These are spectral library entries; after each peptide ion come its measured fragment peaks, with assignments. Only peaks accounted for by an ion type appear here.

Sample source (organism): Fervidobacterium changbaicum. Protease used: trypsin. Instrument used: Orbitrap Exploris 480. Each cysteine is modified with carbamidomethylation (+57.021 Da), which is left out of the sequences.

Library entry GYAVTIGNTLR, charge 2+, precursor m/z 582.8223
• 136.075 → 100 "immonium Y"
• 774.447 → 36 "y7"
• 221.092 → 22 "b2"
• 292.129 → 21 "b3"
• 873.506 → 17 "y8"
• 560.316 → 17 "y5"
• 193.097 → 14 "a2"
• 673.399 → 11 "y6"
• 175.121 → 6 "y1"
• 944.543 → 4 "y9"
• 543.282 → 4 "y5-NH3"
• 503.294 → 3 "y4"
• 271.177 → 3 "y2-NH3"
Assignment confidence: 99%

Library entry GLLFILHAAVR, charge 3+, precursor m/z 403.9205
• 143.118 → 100 "a2"
• 120.081 → 73 "immonium F"
• 666.406 → 47 "y6"
• 261.159 → 45 "internal LF"
• 233.165 → 43 "internal LF-CO"
• 553.322 → 42 "y5"
• 277.163 → 35 "y5^2"
• 416.262 → 31 "y4"
• 171.113 → 19 "b2"
• 779.491 → 17 "y7"
• 333.706 → 16 "y6^2"
• 463.782 → 13 "y8^2"
• 175.119 → 13 "y1"
Assignment confidence: 99%

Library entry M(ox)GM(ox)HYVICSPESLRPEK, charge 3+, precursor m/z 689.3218
• 955.517 → 100 "y8"
• 751.286 → 51 "b6"
• 478.263 → 46 "y8^2"
• 133.043 → 42 "immonium C(cam)"
• 729.420 → 41 "y6"
• 858.463 → 38 "y7"
• 1042.558 → 34 "y9"
• 864.371 → 34 "b7"
• 1202.584 → 17 "y10"
• 376.149 → 17 "b6^2"
• 129.102 → 16 "y1-H2O"
• 800.375 → 16 "b7-CH4SO"
• 521.778 → 13 "y9^2"
• 227.102 → 11 "internal PE"
• 373.207 → 11 "y3"
• 147.112 → 11 "y1"
• 652.217 → 11 "b5"
• 199.107 → 9 "internal PE-CO"
• 136.076 → 9 "immonium Y"
• 588.218 → 9 "b5-CH4SO"
• 1111.429 → 8 "b9"
• 1190.465 → 8 "b10-H2O"
• 601.799 → 8 "y10^2"
• 642.397 → 8 "y5"
• 1047.437 → 7 "b9-CH4SO"
• 723.294 → 7 "a6"
• 130.086 → 7 "y1-NH3"
• 938.504 → 7 "y8-NH3"
• 960.402 → 6 "b8-CH4SO"
• 205.062 → 6 "b2"
• 1093.437 → 6 "b9-H2O"
• 248.068 → 6 "internal CS"
• 220.076 → 5 "internal CS-CO"
• 937.500 → 5 "y8-H2O"
• 624.227 → 5 "a5"
Assignment confidence: 98%

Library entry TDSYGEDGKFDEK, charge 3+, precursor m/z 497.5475
• 136.076 → 100 "immonium Y"
• 223.108 → 99 "internal SY-CO"
• 129.102 → 75 "y1-H2O"
• 217.082 → 60 "b2"
• 1024.455 → 59 "y9"
• 189.087 → 56 "a2"
• 258.145 → 44 "y2-H2O"
• 276.155 → 43 "y2"
• 147.113 → 34 "y1"
• 512.733 → 27 "y9^2"
• 838.393 → 27 "y7"
• 538.252 → 22 "y4"
• 723.369 → 21 "y6"
• 130.086 → 19 "y1-NH3"
• 251.103 → 13 "internal SY"
• 594.263 → 12 "y10^2"
• 637.782 → 11 "y11^2"
• 187.071 → 11 "internal GE"
• 159.076 → 11 "internal GE-CO"
• 175.071 → 10 "internal DS-CO"
• 186.124 → 10 "internal GK"
• 1006.438 → 10 "y9-H2O"
• 286.104 → 8 "b3-H2O"
• 173.055 → 8 "internal DG"
• 967.438 → 8 "y8"
• 448.217 → 8 "internal DGKF"
• 391.185 → 8 "y3"
• 304.111 → 8 "b3"
• 221.092 → 7 "internal YG"
• 120.081 → 7 "immonium F"
• 308.124 → 7 "internal SYG"
• 362.188 → 7 "y6^2"
• 145.061 → 6 "internal DG-CO"
• 199.071 → 6 "b2-H2O"
• 301.151 → 5 "internal DGK"
• 203.066 → 5 "internal DS"
• 695.300 → 5 "y12^2"
• 666.343 → 5 "y5"
• 821.366 → 5 "y7-NH3"
• 419.702 → 4 "y7^2"
• 302.098 → 4 "internal GED"
Assignment confidence: 99%